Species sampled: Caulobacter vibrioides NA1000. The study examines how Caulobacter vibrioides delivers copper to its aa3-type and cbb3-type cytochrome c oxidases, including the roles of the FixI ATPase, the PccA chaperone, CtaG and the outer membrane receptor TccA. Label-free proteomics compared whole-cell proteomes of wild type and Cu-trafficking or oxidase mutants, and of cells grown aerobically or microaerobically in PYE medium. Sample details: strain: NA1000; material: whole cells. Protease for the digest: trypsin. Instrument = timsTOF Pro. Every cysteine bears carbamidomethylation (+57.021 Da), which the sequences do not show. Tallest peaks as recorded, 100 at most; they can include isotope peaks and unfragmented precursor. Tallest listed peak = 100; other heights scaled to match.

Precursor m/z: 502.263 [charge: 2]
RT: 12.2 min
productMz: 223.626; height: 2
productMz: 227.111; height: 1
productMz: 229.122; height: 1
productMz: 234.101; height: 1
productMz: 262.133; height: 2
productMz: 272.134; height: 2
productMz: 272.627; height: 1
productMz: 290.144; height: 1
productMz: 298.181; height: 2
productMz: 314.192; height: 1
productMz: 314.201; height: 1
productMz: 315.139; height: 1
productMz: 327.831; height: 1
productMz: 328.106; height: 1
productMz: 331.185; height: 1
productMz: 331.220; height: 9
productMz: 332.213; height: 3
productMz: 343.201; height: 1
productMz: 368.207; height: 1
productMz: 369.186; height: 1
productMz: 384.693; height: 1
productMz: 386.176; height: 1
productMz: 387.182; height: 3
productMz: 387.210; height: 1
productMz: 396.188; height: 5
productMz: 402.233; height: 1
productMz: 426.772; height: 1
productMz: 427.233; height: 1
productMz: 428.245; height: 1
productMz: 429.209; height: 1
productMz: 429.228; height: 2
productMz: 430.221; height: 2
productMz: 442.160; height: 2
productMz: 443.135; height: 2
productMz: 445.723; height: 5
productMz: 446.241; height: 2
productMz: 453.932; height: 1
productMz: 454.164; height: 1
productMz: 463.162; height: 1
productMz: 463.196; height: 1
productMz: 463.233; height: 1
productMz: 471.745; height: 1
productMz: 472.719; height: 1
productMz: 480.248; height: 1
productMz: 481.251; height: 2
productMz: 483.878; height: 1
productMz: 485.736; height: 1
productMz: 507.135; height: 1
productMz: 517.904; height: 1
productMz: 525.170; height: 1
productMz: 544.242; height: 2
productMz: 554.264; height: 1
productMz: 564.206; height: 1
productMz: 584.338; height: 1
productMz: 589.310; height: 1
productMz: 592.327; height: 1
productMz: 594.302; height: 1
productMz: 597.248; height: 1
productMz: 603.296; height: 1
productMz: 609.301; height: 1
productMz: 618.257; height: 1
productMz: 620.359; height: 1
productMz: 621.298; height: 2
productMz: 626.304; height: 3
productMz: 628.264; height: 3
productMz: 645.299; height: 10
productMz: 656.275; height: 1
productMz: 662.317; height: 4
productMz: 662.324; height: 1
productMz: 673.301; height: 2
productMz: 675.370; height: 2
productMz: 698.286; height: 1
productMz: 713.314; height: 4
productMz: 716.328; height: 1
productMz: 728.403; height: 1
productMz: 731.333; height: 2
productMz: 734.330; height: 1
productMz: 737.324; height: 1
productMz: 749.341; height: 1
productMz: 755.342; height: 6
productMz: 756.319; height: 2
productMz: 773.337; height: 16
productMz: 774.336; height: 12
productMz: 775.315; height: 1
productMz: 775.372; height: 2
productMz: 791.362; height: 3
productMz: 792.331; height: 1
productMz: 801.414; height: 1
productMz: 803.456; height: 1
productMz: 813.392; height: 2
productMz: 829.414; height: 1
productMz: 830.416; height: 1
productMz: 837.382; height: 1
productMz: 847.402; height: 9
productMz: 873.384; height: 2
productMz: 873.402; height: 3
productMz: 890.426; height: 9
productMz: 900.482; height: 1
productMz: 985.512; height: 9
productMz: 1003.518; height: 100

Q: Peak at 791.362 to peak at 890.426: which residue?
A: gap=99.064; residue=valine (V); residue mass=99.068

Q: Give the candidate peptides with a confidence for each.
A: LVETDDRR
Estimated confidence: 0.99
Lower-ranked matches: none

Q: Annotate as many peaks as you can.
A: 272.13 is y4-H2O^2, 272.63 is y4-NH3^2, 314.19 is y2-NH3, 314.20 is a3, 331.22 is y2, 387.18 is y6-H2O^2, 396.19 is y6^2, 428.25 is y3-H2O, 429.23 is y3-NH3, 445.72 is y7^2, 446.24 is y3, 544.24 is y4-NH3, 645.30 is y5-NH3, 662.32 is y5, 673.30 is b6, 791.36 is y6, 801.41 is a7, 829.41 is b7, 830.42 is b7 isotope, 873.40 is y7-NH3, 890.43 is y7, 1003.52 is precursor